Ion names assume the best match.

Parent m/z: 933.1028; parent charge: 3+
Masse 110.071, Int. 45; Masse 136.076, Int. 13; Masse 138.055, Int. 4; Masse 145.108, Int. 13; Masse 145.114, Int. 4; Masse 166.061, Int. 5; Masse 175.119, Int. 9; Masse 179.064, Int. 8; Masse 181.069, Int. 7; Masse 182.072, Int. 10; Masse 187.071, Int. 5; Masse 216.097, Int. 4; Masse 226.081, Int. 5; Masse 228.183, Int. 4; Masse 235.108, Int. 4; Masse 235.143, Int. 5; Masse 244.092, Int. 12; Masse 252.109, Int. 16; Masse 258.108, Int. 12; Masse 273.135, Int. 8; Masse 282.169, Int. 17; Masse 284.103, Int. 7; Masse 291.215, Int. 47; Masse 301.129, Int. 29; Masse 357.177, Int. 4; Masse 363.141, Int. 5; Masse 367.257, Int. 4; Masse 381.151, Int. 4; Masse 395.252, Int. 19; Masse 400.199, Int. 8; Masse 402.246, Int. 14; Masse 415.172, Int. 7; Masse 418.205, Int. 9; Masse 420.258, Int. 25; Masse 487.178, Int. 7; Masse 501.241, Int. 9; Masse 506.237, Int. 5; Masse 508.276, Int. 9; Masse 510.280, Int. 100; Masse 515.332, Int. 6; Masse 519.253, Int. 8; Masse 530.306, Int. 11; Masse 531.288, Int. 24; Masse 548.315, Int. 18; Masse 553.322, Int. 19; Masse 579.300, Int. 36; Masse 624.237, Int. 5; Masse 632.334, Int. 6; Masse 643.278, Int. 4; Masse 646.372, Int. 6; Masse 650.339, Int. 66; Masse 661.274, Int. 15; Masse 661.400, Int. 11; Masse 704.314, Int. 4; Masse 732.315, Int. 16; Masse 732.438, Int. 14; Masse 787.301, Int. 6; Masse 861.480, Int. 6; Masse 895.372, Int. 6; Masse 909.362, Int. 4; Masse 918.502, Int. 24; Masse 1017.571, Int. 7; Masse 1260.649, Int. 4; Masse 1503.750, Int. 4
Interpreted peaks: {"291.215": "y1", "420.258": "y2", "548.315": "y3", "661.400": "y4", "732.438": "y5", "861.480": "y6", "918.502": "y7", "1017.571": "y8", "1260.649": "y10", "1503.750": "y12", "282.169": "b1", "395.252": "b2", "510.280": "b3", "661.274": "b4", "732.315": "b5", "895.372": "b6", "402.246": "y2-H2O", "530.306": "y3-H2O", "531.288": "y3-NH3", "367.257": "a2", "704.314": "a5", "187.071": "internal-GE", "216.097": "internal-NE-CO", "226.081": "internal-NE-H2O", "235.108": "internal-AY", "244.092": "internal-NE", "252.109": "internal-HN", "258.108": "internal-QE", "273.135": "internal-YH-CO", "301.129": "internal-YH", "357.177": "internal-VGEA", "363.141": "internal-HNE-H2O", "381.151": "internal-HNE", "400.199": "internal-VYH", "415.172": "internal-YHN", "487.178": "internal-NENE", "110.071": "Imm-H", "136.076": "Imm-Y", "145.108": "intact tag"}
Top hit: (+144.10)-HIDC(+47.98)AYVYHNENEVGEAIQEK(+144.10)
Match confidence: strong
Mods: an iTRAQ 4-plex tag on the N-terminus, trioxidation on C4 and an iTRAQ 4-plex tag on K21; Chemical formula: C114[13C]6H181N31[15N]2O42S; Calculated mass: 2796.2905 Da; Matched intensity: 69%; Protein: Aldo-keto reductase family 1 member B7 (Akr1b7, P21300); Location: 42-62; Precursor neutral mass: 2796.287 Da; Order not shown by the fragments: V7-H9, N10-E11, N12-E13

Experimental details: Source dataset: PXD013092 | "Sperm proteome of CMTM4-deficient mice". Organism(s): Mus musculus. Conditions of this sample: material: sperm; itraq mix: Cmtm4 knockout and wild type. Proteins were cut into peptides with trypsin. Run on Q Exactive.